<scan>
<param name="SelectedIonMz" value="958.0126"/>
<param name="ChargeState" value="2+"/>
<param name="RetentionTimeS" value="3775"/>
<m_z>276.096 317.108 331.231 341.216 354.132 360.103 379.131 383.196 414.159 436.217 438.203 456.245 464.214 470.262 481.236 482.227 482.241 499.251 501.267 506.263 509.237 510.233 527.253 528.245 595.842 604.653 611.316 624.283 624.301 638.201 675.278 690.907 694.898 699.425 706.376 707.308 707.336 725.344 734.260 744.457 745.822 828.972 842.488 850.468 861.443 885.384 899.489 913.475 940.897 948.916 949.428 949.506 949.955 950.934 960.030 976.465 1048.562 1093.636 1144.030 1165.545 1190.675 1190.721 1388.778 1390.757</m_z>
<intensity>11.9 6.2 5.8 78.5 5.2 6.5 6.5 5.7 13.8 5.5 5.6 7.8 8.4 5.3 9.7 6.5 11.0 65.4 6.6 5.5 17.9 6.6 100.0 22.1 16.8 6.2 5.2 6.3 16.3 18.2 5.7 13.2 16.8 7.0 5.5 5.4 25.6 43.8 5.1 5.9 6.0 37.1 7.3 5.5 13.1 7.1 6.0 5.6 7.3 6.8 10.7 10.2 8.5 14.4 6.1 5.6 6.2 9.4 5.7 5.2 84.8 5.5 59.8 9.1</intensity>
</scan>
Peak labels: 341.22 = y3 +PPK, 470.26 = y4 +E, 1093.64 = y11, 1190.68 = y12 +P, 595.84 = y12^2+, 1388.78 = y14 +PT, 694.90 = y14^2+, 317.11 = b3 +(+57.02)-DSG, 414.16 = b4 +P, 527.25 = b5 +L, 624.30 = b6 +P, 725.34 = b7 +T, 976.47 = b10 +PPG, 509.24 = b5-18, 707.34 = b7-18, 499.25 = a5, 949.51 = precursor-17^2+
Assignment: (+57.02)-DSGPLPTPPGVSLLGEPPK
ID confidence: likely
Precursor neutral mass: 1914.011 Da

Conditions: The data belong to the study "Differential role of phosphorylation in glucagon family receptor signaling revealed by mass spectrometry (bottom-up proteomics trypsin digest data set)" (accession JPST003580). This sample is of Homo sapiens origin. Proteolytic enzyme: trypsin.